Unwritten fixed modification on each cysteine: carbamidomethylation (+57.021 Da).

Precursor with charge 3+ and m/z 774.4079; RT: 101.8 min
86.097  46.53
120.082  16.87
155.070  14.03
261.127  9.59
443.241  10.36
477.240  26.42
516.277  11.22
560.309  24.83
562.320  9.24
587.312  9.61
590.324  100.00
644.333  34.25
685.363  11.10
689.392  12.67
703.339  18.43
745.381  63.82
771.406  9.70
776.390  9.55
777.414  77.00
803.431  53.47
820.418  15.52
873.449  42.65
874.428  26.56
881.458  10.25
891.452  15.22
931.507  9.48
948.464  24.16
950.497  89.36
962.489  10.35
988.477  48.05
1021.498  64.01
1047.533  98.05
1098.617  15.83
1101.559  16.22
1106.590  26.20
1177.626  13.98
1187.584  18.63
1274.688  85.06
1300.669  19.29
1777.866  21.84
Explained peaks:
y_5: 477.240
y_7: 689.392
y_8: 803.431
y_9: 950.497
y_11: 1106.590
y_12: 1177.626
y_13: 1274.688
b_5: 590.324
b_7: 820.418
b_8: 891.452
b_9: 948.464
b_10: 1047.533
y_10-H2O^2+: 516.277
b_8-H2O: 873.449
a_5: 562.320
L/I immonium: 86.097
F immonium: 120.082
Best hit: LAEIYTEAGVPAGVFNVLTGSGR, 0.99
Modifications: none | Chemical formula: C104H165N27O33 | Calculated monoisotopic mass: 2320.2063 Da | Mass error: -1.9 ppm | Explained intensity: 55% | Bond coverage: 11 of 22 | Neutral mass: 2320.202 Da | Stretches of unproven order: L1-Y5, T6-E7, G13-V14, V17-L18, T19-R23

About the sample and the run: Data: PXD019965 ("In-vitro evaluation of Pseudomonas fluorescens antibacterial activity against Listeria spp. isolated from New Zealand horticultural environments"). The sample comes from Pseudomonas fluorescens. The sample: material: cells; medium: BHI broth; time: 24 h growth; extract: whole-cell lysate, tryptic digest. Protease used: trypsin. Tandem mass spectra were obtained on TripleTOF 6600.